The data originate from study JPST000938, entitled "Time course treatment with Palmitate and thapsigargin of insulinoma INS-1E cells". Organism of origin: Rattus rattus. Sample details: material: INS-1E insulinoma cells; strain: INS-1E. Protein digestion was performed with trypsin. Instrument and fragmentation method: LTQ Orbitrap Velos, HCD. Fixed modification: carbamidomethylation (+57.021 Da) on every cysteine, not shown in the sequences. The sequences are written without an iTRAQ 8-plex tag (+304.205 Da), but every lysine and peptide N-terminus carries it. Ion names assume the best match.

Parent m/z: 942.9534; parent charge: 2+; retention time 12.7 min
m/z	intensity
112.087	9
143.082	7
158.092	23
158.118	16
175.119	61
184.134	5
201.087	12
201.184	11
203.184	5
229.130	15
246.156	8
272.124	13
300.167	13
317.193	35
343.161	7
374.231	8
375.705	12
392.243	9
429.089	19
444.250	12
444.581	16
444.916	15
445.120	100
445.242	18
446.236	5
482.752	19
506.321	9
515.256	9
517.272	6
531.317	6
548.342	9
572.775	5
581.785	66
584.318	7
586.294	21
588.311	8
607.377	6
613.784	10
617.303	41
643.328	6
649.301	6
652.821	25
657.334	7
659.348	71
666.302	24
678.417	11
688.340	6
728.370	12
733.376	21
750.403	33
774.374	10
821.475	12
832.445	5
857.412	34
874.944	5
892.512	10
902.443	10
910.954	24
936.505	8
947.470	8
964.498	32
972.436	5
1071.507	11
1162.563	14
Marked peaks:
175.119: y(1) +R
246.156: y(2) +A
317.193: y(3) +A
446.236: y(4) +E
517.272: y(5) +A
588.311: y(6) +A
659.348: y(7) +A
774.374: y(8) +D
392.243: b(1) +S
548.342: b(2) +R
750.403: b(4) +SD
964.498: b(6) +VD
613.784: b(8)^2+ +M[+15.9949]D
649.301: b(9)^2+ +A
158.092: y(1)-17
229.130: y(2)-17
300.167: y(3)-17
857.412: y(9)-64
972.436: y(10)-64
1071.507: y(11)-64
531.317: b(2)-17
733.376: b(4)-17
832.445: b(5)-17
947.470: b(6)-17
1162.563: b(8)-64
607.377: a(3)
936.505: a(6)
910.954: parent-64^2+
272.124: int(AAE)
343.161: int(AAAE)
112.087: immonium R-17
Interpretation: SRSDVDM[+15.9949]DAAAEAAR [secure]
Modifications: oxidation on M7
Chemical formula: C67[13C]7H125N24[15N]O30S
Precursor error: -1.5 ppm
Intensity explained: 48%
Bond coverage: 12 of 14
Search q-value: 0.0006
Source protein: Rho guanine nucleotide exchange factor 11 (Arhgef11, F1LQS9)
Position in protein: 705-719
Precursor neutral mass: 1883.892 Da
Order not fixed by the main ion series: S3-D4, V5-D6